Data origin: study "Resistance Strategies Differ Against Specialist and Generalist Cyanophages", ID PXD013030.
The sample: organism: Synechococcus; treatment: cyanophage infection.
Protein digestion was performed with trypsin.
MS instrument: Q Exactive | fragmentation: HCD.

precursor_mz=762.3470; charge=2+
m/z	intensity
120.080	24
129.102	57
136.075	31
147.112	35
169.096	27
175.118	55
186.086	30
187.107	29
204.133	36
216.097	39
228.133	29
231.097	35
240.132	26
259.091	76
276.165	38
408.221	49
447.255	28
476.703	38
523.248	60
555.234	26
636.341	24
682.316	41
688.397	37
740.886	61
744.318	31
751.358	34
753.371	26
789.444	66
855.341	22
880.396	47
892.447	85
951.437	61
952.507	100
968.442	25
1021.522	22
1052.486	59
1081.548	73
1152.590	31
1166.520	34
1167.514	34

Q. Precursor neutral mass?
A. 1522.679 Da, where the mass equals 2 times (m/z − 1.00728).

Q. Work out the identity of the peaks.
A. y8 = 892.447 | y9 = 1052.486 | y1 = 175.118 | y6 = 682.316 | y2 = 276.165 | y10 = 1167.514 | imm(Y) = 136.075 | b2 = 228.133

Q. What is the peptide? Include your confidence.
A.
#1 LNEDC[Carbamidomethyl]PIGYADTR, high